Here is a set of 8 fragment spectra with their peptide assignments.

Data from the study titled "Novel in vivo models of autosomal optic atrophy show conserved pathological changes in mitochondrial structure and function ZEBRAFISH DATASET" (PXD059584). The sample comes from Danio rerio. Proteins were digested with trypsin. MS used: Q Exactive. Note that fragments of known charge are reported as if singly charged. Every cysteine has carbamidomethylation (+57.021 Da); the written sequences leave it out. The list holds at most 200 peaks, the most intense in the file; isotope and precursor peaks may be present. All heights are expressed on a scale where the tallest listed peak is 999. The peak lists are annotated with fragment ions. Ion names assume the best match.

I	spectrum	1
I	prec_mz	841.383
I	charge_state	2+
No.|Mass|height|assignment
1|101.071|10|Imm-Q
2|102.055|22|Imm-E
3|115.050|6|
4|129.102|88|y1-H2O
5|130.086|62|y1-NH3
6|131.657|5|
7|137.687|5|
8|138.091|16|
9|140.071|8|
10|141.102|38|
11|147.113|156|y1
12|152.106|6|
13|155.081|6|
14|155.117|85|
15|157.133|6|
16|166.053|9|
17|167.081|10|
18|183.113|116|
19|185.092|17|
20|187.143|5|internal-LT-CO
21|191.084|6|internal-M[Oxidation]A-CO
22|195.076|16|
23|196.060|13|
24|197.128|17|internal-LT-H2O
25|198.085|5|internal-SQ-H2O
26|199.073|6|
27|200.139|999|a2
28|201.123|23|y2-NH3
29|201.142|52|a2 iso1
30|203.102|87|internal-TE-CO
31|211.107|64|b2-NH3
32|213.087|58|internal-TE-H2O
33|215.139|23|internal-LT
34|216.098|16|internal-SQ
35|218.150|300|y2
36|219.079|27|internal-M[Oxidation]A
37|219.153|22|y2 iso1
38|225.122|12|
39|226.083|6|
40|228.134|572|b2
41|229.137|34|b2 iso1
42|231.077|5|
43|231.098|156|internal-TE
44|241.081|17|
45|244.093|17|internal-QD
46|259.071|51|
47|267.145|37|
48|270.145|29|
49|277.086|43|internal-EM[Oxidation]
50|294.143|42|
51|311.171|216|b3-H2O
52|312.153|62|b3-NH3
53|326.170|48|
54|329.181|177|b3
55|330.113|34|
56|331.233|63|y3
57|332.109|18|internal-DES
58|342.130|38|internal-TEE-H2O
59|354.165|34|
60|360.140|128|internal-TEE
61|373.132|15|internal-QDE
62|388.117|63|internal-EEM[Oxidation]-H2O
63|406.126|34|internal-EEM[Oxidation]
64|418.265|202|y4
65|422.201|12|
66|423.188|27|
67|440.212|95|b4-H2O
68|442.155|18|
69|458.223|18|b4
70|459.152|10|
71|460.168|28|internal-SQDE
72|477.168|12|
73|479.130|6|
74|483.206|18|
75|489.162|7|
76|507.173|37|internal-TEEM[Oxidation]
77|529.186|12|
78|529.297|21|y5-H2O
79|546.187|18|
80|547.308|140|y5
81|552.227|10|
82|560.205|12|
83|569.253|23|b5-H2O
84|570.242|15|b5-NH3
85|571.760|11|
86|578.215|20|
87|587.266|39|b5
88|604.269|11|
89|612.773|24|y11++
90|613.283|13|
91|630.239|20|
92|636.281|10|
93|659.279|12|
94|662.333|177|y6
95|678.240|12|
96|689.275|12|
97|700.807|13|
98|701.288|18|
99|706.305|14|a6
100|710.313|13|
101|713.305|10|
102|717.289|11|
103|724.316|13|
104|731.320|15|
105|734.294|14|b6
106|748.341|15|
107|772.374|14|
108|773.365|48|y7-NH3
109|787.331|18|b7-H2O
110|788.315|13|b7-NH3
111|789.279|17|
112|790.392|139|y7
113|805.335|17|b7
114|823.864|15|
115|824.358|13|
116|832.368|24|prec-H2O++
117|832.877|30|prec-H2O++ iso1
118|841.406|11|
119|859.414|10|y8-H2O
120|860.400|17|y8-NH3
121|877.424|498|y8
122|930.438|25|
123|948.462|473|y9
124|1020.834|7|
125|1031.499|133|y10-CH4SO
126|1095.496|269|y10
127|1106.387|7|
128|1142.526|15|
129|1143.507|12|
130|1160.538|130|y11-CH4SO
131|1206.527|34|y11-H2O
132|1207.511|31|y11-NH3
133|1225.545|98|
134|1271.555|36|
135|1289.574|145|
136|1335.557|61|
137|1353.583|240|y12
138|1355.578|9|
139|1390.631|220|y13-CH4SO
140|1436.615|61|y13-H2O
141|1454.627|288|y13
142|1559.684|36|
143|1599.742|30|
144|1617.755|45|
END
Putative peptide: NLTEEM[Oxidation]ASQDESIAK
ID confidence: almost certain
Mods: oxidation on M6

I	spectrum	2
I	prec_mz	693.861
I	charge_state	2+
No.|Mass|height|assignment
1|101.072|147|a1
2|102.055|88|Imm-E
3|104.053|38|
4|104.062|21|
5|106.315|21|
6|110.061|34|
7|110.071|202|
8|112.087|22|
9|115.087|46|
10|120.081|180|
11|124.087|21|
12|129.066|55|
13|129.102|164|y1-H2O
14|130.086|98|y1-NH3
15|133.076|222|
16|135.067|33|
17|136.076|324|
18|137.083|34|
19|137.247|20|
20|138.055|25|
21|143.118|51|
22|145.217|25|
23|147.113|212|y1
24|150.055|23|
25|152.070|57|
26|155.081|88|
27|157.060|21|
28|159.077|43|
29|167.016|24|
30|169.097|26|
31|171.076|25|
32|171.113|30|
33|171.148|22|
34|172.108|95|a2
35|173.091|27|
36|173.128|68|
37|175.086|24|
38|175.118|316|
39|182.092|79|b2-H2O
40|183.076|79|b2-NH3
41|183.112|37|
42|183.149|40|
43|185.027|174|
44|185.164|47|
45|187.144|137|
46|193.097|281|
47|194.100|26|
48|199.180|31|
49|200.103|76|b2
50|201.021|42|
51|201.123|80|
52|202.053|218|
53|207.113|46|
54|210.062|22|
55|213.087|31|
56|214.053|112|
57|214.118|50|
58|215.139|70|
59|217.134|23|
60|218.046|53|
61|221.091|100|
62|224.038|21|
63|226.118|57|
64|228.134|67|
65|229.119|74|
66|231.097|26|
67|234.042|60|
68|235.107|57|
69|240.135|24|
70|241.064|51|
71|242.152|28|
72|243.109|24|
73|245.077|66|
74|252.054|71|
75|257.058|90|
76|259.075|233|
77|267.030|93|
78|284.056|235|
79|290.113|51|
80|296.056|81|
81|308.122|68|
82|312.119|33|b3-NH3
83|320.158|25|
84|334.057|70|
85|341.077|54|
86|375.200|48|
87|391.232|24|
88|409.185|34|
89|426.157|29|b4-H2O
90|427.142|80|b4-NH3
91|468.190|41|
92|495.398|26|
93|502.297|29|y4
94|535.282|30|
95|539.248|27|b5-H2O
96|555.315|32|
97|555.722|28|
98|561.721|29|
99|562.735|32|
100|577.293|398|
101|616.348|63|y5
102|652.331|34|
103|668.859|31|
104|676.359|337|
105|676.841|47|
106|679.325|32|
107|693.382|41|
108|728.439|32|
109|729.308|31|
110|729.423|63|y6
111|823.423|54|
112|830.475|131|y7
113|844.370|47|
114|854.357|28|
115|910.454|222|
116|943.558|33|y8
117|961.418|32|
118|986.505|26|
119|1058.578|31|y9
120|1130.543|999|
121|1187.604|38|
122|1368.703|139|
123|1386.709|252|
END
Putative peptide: QAEDLTLNNQLK
ID confidence: highly likely
Mods: none
Protein match: Laminin subunit alpha-2 isoform X1 (lama2, A0AC58I1T2)

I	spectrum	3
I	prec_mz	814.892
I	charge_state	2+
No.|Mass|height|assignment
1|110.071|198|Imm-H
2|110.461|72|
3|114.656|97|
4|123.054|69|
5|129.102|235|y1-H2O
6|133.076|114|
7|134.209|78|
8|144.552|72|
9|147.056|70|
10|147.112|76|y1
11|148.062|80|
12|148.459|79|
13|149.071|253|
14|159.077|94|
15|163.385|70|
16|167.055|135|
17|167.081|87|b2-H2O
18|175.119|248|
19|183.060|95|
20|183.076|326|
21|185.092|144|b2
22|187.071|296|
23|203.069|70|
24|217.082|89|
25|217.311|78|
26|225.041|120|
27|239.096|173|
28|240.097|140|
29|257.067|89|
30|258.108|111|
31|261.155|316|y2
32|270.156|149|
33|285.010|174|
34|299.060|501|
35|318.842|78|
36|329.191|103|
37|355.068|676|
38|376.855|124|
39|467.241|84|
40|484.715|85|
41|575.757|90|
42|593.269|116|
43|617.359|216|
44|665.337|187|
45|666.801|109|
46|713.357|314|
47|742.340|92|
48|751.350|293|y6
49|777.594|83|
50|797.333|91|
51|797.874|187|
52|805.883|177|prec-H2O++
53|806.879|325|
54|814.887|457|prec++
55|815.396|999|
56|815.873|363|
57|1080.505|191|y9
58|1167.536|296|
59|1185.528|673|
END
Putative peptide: SPLNHTEVHESHNK
ID confidence: highly likely
Mods: none
Protein match: Acyl-coenzyme A oxidase (acox1, F1R071)

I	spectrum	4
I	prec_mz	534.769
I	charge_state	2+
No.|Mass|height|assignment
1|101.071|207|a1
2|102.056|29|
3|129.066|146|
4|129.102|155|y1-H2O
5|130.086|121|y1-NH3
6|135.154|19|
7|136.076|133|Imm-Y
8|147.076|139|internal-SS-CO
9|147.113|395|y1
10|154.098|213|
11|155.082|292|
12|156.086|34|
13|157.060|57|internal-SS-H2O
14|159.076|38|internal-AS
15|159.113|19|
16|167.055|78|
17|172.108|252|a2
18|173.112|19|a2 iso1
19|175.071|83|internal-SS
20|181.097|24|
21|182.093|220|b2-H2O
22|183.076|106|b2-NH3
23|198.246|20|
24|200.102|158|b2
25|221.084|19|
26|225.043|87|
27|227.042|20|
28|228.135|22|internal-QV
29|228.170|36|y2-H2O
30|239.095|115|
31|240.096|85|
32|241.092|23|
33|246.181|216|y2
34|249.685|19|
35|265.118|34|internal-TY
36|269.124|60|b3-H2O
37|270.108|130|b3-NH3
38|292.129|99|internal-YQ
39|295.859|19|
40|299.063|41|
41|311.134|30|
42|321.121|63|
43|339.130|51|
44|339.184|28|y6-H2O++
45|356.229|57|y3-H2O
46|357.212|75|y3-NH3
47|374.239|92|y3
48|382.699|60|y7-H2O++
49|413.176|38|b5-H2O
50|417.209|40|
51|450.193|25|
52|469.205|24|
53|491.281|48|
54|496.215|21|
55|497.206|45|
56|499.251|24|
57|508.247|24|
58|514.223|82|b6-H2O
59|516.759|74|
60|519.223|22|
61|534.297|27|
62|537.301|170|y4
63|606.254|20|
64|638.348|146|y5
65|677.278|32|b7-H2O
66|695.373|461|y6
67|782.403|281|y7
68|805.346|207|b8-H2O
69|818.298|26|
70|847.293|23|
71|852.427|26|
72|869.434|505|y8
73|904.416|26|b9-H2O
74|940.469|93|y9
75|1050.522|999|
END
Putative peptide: QASSGTYQVK
ID confidence: almost certain
Mods: none
Protein match: Translocon-associated protein subunit delta (ssr4, Q6IQ57)

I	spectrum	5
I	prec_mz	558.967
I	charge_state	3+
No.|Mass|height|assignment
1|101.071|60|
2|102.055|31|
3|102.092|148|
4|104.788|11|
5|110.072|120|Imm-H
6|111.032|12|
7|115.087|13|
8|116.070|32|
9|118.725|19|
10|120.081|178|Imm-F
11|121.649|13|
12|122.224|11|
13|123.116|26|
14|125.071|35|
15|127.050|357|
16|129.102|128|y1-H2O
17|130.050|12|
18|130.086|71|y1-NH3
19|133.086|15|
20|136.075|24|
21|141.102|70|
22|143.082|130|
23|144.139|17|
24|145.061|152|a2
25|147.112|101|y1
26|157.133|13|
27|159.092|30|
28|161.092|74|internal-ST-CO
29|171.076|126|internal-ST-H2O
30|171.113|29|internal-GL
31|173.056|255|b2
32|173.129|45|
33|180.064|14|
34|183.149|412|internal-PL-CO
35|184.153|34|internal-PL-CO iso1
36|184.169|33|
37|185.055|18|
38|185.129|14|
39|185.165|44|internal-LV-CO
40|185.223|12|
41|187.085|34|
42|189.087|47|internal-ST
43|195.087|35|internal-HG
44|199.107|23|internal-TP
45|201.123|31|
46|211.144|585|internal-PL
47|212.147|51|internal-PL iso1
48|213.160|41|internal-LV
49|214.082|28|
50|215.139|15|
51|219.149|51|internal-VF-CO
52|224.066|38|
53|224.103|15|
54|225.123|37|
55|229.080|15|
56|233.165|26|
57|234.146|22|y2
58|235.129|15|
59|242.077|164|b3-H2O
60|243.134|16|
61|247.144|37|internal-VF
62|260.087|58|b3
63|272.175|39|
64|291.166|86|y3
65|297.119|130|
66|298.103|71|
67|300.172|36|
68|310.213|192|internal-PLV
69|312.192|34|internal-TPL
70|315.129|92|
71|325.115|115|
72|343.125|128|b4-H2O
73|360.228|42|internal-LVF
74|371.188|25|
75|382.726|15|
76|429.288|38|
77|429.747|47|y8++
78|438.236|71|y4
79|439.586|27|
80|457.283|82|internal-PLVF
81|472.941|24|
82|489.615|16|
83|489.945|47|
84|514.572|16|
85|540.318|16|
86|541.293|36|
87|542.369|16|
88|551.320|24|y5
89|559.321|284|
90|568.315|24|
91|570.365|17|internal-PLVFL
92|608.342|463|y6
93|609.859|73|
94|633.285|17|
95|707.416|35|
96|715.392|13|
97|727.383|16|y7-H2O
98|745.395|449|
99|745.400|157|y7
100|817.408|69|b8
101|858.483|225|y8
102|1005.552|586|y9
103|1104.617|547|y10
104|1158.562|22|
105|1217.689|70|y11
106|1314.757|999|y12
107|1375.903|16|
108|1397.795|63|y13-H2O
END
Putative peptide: GDSTPLVFLHGLFGSK
ID confidence: almost certain
Mods: none
Protein match: sn-1-specific diacylglycerol lipase ABHD11 (abhd11, Q6DRD9)

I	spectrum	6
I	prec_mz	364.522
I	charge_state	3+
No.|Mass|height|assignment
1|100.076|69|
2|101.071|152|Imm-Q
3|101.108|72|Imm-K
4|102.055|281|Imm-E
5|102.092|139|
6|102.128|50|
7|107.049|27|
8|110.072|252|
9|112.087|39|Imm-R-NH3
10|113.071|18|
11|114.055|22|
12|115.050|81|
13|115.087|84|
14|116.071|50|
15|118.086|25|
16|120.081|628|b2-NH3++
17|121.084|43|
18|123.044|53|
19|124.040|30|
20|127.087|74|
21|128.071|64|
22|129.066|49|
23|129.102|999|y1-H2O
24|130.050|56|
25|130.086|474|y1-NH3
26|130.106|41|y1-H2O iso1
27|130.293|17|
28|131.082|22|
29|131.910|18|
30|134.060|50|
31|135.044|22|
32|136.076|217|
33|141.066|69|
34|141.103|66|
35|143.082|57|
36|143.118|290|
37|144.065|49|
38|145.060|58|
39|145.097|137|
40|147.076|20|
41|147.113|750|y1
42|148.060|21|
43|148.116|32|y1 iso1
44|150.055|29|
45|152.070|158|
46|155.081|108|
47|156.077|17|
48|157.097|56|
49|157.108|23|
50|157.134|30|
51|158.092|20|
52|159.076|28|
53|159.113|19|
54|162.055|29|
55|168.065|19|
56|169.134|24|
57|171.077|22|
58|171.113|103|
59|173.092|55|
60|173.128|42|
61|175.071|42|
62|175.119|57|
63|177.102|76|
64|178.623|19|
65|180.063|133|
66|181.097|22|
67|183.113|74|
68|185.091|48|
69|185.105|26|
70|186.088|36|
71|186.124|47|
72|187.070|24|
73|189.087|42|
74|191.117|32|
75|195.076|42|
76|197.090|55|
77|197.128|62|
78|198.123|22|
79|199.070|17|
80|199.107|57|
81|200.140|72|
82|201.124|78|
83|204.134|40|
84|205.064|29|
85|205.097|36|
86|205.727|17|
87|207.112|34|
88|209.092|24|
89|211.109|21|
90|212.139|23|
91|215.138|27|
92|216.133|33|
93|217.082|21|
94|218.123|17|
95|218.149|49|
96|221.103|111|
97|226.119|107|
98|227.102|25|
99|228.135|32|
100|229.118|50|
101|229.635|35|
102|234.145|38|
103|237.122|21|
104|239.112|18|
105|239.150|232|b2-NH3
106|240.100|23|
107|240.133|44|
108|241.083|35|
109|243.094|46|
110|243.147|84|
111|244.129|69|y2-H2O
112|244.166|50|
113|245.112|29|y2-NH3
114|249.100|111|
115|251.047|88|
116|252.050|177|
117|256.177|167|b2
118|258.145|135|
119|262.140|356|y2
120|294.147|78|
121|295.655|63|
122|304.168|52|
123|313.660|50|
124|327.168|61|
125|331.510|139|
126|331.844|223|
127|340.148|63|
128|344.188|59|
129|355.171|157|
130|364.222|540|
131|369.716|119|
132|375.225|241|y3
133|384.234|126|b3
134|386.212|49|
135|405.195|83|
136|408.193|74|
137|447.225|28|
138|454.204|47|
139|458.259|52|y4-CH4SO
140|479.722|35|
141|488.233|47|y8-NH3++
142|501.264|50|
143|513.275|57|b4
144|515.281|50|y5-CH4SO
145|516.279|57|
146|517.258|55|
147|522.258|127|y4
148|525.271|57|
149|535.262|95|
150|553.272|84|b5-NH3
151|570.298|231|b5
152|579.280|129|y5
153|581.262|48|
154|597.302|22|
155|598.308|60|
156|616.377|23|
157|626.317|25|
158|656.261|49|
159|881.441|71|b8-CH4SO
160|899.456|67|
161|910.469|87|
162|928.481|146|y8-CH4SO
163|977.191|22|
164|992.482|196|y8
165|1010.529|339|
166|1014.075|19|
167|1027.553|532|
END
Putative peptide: VRQEGM[Oxidation]LDK
ID confidence: almost certain
Mods: oxidation on M6
Protein match: Chromosomal protein D1 (si:ch211-288g17.3, A3KPI6)

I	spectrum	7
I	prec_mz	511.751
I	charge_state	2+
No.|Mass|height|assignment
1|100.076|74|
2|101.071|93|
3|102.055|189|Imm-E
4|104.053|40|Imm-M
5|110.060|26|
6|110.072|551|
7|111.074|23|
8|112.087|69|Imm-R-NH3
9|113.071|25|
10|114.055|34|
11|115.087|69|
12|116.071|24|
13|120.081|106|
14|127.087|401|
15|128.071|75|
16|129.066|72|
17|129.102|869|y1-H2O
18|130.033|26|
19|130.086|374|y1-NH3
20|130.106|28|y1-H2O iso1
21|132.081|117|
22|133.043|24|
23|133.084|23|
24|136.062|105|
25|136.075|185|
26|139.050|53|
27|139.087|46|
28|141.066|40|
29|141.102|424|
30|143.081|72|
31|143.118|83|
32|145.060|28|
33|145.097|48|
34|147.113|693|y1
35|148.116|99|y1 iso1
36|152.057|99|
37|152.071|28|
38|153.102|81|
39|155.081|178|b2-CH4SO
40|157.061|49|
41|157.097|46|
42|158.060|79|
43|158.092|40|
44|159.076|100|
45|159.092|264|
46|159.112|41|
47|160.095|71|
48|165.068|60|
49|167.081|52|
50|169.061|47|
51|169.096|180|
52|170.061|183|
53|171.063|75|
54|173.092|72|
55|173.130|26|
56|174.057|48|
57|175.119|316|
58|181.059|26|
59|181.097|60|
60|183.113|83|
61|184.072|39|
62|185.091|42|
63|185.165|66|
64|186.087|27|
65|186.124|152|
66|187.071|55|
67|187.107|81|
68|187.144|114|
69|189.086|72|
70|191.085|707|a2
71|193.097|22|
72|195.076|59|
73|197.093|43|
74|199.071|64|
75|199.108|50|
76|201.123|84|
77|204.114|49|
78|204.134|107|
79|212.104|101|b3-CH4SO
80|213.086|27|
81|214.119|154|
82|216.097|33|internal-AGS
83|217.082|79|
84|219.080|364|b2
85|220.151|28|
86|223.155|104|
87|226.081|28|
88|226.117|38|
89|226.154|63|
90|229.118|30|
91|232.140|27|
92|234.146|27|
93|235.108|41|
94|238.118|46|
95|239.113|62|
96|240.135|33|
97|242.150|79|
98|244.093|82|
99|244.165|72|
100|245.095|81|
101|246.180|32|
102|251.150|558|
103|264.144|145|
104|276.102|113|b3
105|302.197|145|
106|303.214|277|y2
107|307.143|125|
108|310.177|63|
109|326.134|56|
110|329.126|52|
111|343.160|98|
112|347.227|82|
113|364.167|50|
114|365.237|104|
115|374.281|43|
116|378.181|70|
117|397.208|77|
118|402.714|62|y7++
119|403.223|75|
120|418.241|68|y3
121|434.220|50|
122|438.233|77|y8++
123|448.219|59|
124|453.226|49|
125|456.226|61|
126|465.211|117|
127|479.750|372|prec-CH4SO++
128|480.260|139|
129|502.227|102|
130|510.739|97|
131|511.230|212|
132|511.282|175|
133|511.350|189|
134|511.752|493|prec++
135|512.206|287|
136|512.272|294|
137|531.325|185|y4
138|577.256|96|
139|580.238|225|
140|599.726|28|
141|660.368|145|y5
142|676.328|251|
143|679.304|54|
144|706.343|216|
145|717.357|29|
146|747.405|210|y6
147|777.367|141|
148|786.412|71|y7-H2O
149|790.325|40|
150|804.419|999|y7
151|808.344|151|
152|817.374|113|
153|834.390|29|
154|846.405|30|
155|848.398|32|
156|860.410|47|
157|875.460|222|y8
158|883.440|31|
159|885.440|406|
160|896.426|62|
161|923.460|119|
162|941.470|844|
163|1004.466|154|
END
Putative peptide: M[Oxidation]AGSELDRK
ID confidence: almost certain
Mods: oxidation on M1
Protein match: Laminin subunit gamma-1 (lamc1, Q1LVF0)

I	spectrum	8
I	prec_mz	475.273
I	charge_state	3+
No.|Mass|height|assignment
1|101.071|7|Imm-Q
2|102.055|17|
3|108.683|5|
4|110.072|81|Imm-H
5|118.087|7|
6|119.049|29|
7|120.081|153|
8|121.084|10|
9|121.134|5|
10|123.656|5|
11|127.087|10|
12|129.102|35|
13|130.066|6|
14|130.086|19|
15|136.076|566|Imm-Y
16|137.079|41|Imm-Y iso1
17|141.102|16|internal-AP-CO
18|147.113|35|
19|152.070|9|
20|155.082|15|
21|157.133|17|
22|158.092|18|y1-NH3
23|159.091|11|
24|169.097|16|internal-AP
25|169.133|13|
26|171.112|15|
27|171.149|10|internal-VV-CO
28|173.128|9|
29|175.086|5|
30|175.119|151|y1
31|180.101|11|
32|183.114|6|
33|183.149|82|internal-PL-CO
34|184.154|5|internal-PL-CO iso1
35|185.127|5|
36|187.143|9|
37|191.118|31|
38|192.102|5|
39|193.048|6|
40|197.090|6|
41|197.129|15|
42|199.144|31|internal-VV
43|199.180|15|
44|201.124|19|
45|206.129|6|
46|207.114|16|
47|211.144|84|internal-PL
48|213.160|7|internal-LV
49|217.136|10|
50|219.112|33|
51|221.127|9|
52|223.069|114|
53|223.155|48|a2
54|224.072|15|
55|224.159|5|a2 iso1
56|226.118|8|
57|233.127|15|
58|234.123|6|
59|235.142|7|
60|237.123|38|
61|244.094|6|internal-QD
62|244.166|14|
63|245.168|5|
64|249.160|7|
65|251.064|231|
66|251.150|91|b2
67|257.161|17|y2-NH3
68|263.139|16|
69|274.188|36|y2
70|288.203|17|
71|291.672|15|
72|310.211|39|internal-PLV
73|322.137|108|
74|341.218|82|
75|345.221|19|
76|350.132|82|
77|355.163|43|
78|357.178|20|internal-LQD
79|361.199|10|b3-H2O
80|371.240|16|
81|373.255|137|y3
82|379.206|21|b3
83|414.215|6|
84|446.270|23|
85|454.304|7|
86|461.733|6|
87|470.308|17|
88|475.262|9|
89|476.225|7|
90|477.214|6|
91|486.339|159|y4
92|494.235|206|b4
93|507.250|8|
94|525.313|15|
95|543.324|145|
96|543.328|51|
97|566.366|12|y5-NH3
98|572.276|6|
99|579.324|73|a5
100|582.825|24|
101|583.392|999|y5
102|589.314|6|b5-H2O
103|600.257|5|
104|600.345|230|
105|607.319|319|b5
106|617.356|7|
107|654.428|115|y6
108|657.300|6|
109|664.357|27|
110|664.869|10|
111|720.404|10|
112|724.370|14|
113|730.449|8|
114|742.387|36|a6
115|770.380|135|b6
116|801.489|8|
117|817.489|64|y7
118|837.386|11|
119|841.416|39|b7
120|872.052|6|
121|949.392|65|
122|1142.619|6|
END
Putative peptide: HLQDLYAPLVVR
ID confidence: almost certain
Mods: none
Protein match: Calcium-dependent secretion activator 1 isoform X1 (cadpsb, A0AB32TVX8)